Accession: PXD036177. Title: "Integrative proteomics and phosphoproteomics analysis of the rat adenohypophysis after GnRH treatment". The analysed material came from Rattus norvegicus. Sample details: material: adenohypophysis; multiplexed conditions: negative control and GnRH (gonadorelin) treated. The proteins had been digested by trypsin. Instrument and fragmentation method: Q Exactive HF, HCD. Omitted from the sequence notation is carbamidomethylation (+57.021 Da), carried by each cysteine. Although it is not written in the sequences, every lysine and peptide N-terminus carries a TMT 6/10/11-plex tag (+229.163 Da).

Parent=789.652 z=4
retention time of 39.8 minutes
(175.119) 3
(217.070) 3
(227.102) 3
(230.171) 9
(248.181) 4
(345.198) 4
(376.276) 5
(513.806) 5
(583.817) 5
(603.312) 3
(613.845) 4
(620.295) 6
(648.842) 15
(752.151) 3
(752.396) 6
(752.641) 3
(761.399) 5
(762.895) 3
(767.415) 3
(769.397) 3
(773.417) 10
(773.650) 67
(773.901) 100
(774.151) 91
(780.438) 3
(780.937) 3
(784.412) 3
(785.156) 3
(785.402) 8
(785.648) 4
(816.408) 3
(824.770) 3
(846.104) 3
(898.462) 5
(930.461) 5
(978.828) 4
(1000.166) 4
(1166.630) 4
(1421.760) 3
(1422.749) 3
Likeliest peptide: KFYEAEM(ox)EELDFKGDTEQSR
How sure: fairly confident, 90%
Chemical formula: C130[13C]12H218N29[15N]3O46S | Theoretical neutral mass: 3154.5737 Da | Cleavages seen: 6 of 19 | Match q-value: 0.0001 | Protein's organism: Rattus norvegicus | Order not shown by the fragments: K1-E4, A5-E6, M7-E9, L10-D11, F12-D15, T16-S19
Peak assignments:
175.119	y1+
620.295	y5+
648.842	y9++
762.895	y11++
513.806	b4++
613.845	b6++
816.408	b9++
930.461	b11++
846.104	b15+++
773.650	prec-CH4SO++++
785.156	prec-H2O++++
785.402	prec-NH3++++
230.171	intact tag
773.901	prec-CH4SO++++ M+1
774.151	prec-CH4SO++++ M+2
785.648	prec-NH3++++ M+1